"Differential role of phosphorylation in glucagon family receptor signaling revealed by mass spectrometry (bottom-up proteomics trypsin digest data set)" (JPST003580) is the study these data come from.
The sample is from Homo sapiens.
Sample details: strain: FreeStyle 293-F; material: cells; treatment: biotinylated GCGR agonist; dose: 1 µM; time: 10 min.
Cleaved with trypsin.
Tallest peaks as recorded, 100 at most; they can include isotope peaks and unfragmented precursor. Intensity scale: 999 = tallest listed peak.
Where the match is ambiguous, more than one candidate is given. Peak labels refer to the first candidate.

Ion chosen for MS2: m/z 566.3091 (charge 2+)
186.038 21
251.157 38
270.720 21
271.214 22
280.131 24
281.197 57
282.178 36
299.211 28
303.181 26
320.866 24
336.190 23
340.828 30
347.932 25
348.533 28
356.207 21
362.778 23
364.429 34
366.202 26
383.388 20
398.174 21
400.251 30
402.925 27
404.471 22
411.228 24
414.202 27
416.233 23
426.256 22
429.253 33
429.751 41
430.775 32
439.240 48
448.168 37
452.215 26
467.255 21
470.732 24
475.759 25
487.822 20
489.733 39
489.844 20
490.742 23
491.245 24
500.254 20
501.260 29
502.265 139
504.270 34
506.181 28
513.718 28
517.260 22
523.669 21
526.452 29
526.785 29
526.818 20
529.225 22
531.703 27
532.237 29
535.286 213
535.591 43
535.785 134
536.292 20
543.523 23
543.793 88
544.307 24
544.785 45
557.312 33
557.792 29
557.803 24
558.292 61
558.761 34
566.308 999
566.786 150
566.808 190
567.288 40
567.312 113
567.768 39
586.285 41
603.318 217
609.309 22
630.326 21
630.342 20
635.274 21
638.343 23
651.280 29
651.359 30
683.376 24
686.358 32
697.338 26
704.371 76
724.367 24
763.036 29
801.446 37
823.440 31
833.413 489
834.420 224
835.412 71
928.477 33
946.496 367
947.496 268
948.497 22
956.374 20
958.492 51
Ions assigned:
y2 +QR	303.181
y4 +AQ	502.265
y5 +T	603.318
y6 +T	704.371
y7 +E	833.413
y8 +L	946.496
b2 +[+57.0215]-KL	299.211
b5 +ETT	630.342
y3-NH3	414.202
y5-NH3	586.285
y6-H2O	686.358
y8-H2O	928.477
b2-H2O	281.197
b2-NH3	282.178
b3-NH3	411.228
b6-H2O	683.376
b8-NH3 2+	470.732
a2	271.214
a3	400.251
precursor-H2O 2+	557.312
precursor-NH3 2+	557.792
precursor 2+	566.308
precursor 2+ isotope	566.808
precursor 2+ 2nd isotope	567.312
y7 isotope	834.420
y8 isotope	947.496
y8 2nd isotope	948.497
Ranked matches:
#1 [+57.0215]-KLETTAQQR, probability 90%
Mods: carbamidomethylation on the N-terminus; Theoretical neutral mass: 1130.6044 Da; Precursor mass error: -0.7 ppm; Explained intensity: 58%; Bonds covered: 6 of 8; Protein's organism: Homo sapiens; Measured neutral mass: 1130.604 Da; Residues whose order the peaks leave open: A6-Q7, Q8-R9